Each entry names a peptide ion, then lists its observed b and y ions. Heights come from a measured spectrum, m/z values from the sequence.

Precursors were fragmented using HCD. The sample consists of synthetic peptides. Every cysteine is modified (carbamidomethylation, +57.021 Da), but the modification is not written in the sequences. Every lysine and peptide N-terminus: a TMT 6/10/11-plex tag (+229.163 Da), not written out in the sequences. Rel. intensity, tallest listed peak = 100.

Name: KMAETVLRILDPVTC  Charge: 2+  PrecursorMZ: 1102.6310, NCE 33
- [179.048, 1] <y(1)>
- [280.096, 4] <y(2)>
- [476.217, 4] <y(4)>
- [587.428, 4] <b(1)>
- [694.428, 4] <b(8)++>
- [718.469, 2] <b(2)>
- [750.970, 1] <b(9)++>
- [789.506, 1] <b(3)>
- [807.513, 4] <b(10)++>
- [865.026, 100] <b(11)++>
- [918.548, 3] <b(4)>
- [963.087, 2] <b(13)++>
- [1013.610, 3] <b(14)++>
- [1118.664, 1] <b(6)>

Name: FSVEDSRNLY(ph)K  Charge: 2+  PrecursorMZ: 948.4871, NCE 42
- [376.276, 88] <y(1)>
- [377.239, 85] <b(1)>
- [464.271, 100] <b(2)>
- [563.339, 31] <b(3)>
- [619.305, 24] <y(2)>
- [692.382, 37] <b(4)>
- [732.389, 14] <y(3)>
- [807.409, 93] <b(5)>
- [846.432, 22] <y(4)>
- [894.441, 11] <b(6)>
- [1050.542, 10] <b(7)>
- [1089.566, 24] <y(6)>
- [1164.585, 6] <b(8)>

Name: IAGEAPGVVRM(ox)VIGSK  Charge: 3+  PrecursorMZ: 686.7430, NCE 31
- [343.254, 93] <b(1)>
- [376.276, 34] <y(1)>
- [414.291, 37] <b(2)>
- [440.262, 3] <y(6)++>
- [463.308, 9] <y(2)>
- [471.313, 7] <b(3)>
- [518.313, 4] <y(7)++>
- [520.329, 50] <y(3)>
- [567.847, 5] <y(8)++>
- [590.356, 39] <b(10)++>
- [600.355, 55] <b(4)>
- [617.381, 7] <y(9)++>
- [633.413, 41] <y(4)>
- [663.874, 7] <b(11)++>
- [671.393, 55] <b(5)>
- [694.418, 18] <y(11)++>
- [713.408, 7] <b(12)++>
- [729.937, 59] <y(12)++>
- [732.482, 17] <y(5)>
- [769.950, 9] <b(13)++>
- [794.458, 8] <y(13)++>
- [798.461, 4] <b(14)++>
- [822.969, 43] <y(14)++>
- [825.467, 13] <b(7)>
- [858.487, 100] <y(15)++>
- [879.517, 14] <y(6)>
- [924.535, 21] <b(8)>
- [1023.604, 14] <b(9)>

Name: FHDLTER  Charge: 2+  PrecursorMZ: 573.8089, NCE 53
- [175.119, 100] <y(1)>
- [304.162, 12] <y(2)>
- [377.239, 68] <b(1)>
- [405.209, 6] <y(3)>
- [514.298, 20] <b(2)>
- [518.293, 27] <y(4)>
- [629.324, 36] <b(3)>
- [633.320, 5] <y(5)>
- [742.409, 1] <b(4)>
- [770.379, 2] <y(6)>

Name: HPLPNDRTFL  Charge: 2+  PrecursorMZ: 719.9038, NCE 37
- [279.170, 3] <y(2)>
- [367.229, 83] <b(1)>
- [452.248, 1] <b(6)++>
- [464.282, 5] <b(2)>
- [530.298, 5] <b(7)++>
- [536.319, 25] <y(4)>
- [577.366, 19] <b(3)>
- [651.346, 3] <y(5)>
- [654.357, 6] <b(9)++>
- [788.462, 2] <b(5)>
- [862.442, 18] <y(7)>
- [903.489, 4] <b(6)>
- [975.526, 4] <y(8)>
- [1072.579, 100] <y(9)>

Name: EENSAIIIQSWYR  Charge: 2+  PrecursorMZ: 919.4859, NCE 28
- [175.119, 72] <y(1)>
- [338.182, 16] <y(2)>
- [359.213, 88] <b(1)>
- [488.255, 91] <b(2)>
- [524.262, 22] <y(3)>
- [602.298, 44] <b(3)>
- [611.294, 28] <y(4)>
- [689.330, 34] <b(4)>
- [739.352, 41] <y(5)>
- [760.367, 59] <b(5)>
- [852.436, 56] <y(6)>
- [873.452, 100] <b(6)>
- [965.520, 59] <y(7)>
- [986.536, 88] <b(7)>
- [1099.620, 44] <b(8)>
- [1149.641, 19] <y(9)>
- [1227.678, 16] <b(9)>
- [1236.674, 19] <y(10)>
- [1350.716, 22] <y(11)>
- [1479.759, 16] <y(12)>

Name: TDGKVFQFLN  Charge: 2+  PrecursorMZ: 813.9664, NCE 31
- [133.061, 3] <y(1)>
- [246.145, 3] <y(2)>
- [331.218, 4] <b(1)>
- [393.213, 2] <y(3)>
- [446.245, 32] <b(2)>
- [480.300, 10] <b(5)++>
- [503.266, 2] <b(3)>
- [521.272, 1] <y(4)>
- [553.834, 17] <b(6)++>
- [617.863, 77] <b(7)++>
- [691.398, 100] <b(8)++>
- [747.940, 83] <b(9)++>
- [860.524, 6] <b(4)>
- [959.593, 7] <b(5)>
- [1106.661, 5] <b(6)>
- [1181.688, 14] <y(8)>
- [1234.720, 6] <b(7)>
- [1296.715, 3] <y(9)>
- [1381.788, 4] <b(8)>

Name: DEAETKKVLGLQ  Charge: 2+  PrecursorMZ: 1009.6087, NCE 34
- [147.076, 17] <y(1)>
- [260.160, 4] <y(2)>
- [345.197, 41] <b(1)>
- [474.240, 29] <b(2)>
- [545.277, 12] <b(3)>
- [566.816, 5] <b(6)++>
- [672.953, 13] <y(8)++>
- [674.319, 19] <b(4)>
- [737.474, 4] <y(9)++>
- [745.445, 81] <b(7)++>
- [772.992, 12] <y(10)++>
- [775.367, 9] <b(5)>
- [794.979, 95] <b(8)++>
- [837.514, 58] <y(11)++>
- [851.521, 81] <b(9)++>
- [880.032, 100] <b(10)++>
- [886.592, 12] <y(6)>
- [936.574, 63] <b(11)++>
- [1132.625, 13] <b(6)>
- [1243.850, 5] <y(7)>
- [1344.898, 7] <y(8)>

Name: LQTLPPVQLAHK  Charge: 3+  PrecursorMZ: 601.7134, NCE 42
- [257.171, 38] <y(2)++>
- [292.690, 10] <y(3)++>
- [343.254, 13] <b(1)>
- [349.232, 3] <y(4)++>
- [376.276, 74] <y(1)>
- [413.261, 1] <y(5)++>
- [471.313, 30] <b(2)>
- [511.321, 4] <y(7)++>
- [513.335, 59] <y(2)>
- [559.848, 12] <y(8)++>
- [572.361, 91] <b(3)>
- [584.372, 41] <y(3)>
- [685.445, 100] <b(4)>
- [697.456, 17] <y(4)>
- [782.497, 3] <b(5)>
- [825.514, 5] <y(5)>
- [924.583, 3] <y(6)>
- [978.619, 5] <b(7)>
- [1021.636, 4] <y(7)>
- [1106.677, 2] <b(8)>
- [1118.688, 2] <y(8)>

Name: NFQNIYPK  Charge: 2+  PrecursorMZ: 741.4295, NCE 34
- [344.213, 29] <b(1)>
- [376.276, 17] <y(1)>
- [473.328, 100] <y(2)>
- [491.282, 16] <b(2)>
- [619.340, 16] <b(3)>
- [636.392, 29] <y(3)>
- [749.476, 6] <y(4)>
- [846.467, 24] <b(5)>
- [863.519, 7] <y(5)>
- [991.577, 3] <y(6)>
- [1009.530, 19] <b(6)>
- [1138.646, 3] <y(7)>

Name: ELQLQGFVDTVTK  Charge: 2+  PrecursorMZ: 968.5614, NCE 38
- [359.213, 100] <b(1)>
- [376.276, 52] <y(1)>
- [472.297, 54] <b(2)>
- [477.323, 54] <y(2)>
- [576.392, 14] <y(3)>
- [600.355, 82] <b(3)>
- [677.440, 38] <y(4)>
- [713.440, 29] <b(4)>
- [792.466, 16] <y(5)>
- [841.498, 22] <b(5)>
- [891.535, 10] <y(6)>
- [898.520, 14] <b(6)>
- [1038.603, 5] <y(7)>
- [1045.588, 12] <b(7)>
- [1095.625, 18] <y(8)>
- [1144.656, 6] <b(8)>
- [1223.683, 7] <y(9)>
- [1259.683, 11] <b(9)>
- [1336.767, 6] <y(10)>
- [1360.731, 3] <b(10)>
- [1459.799, 1] <b(11)>
- [1464.826, 2] <y(11)>

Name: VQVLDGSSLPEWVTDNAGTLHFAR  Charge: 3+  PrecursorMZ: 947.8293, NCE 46
- [175.119, 31] <y(1)>
- [246.156, 8] <y(2)>
- [329.239, 52] <b(1)>
- [393.224, 14] <y(3)>
- [457.297, 100] <b(2)>
- [530.283, 13] <y(4)>
- [556.366, 84] <b(3)>
- [643.367, 8] <y(5)>
- [669.450, 28] <b(4)>
- [744.415, 3] <y(6)>
- [784.477, 50] <b(5)>
- [801.437, 13] <y(7)>
- [841.498, 19] <b(6)>
- [872.474, 8] <y(8)>
- [928.530, 22] <b(7)>
- [986.517, 16] <y(9)>
- [1015.562, 18] <b(8)>
- [1101.544, 3] <y(10)>
- [1128.646, 4] <b(9)>
- [1202.591, 11] <y(11)>
- [1301.660, 4] <y(12)>

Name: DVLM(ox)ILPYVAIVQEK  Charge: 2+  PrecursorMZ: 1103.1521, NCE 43
- [345.197, 100] <b(1)>
- [376.276, 43] <y(1)>
- [444.266, 76] <b(2)>
- [505.318, 22] <y(2)>
- [557.350, 92] <b(3)>
- [633.377, 33] <y(3)>
- [704.385, 49] <b(4)>
- [732.445, 27] <y(4)>
- [817.469, 19] <b(5)>
- [845.529, 9] <y(5)>
- [916.567, 13] <y(6)>
- [930.553, 8] <b(6)>
- [1015.635, 4] <y(7)>
- [1178.698, 2] <y(8)>
- [1275.751, 11] <y(9)>
- [1388.835, 2] <y(10)>

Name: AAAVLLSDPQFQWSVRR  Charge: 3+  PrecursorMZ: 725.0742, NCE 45
- [175.119, 51] <y(1)>
- [259.164, 1] <y(4)++>
- [301.207, 27] <b(1)>
- [331.220, 2] <y(2)>
- [352.204, 1] <y(5)++>
- [372.244, 44] <b(2)>
- [416.233, 1] <y(6)++>
- [430.288, 2] <y(3)>
- [443.282, 98] <b(3)>
- [489.767, 4] <y(7)++>
- [517.320, 3] <y(4)>
- [542.350, 100] <b(4)>
- [553.796, 3] <y(8)++>
- [602.323, 29] <y(9)++>
- [655.434, 53] <b(5)>
- [703.400, 4] <y(5)>
- [768.518, 8] <b(6)>
- [831.458, 3] <y(6)>
- [855.550, 3] <b(7)>
- [901.489, 1] <y(15)++>
- [970.577, 12] <b(8)>
- [978.527, 4] <y(7)>
- [1106.585, 2] <y(8)>
- [1203.638, 5] <y(9)>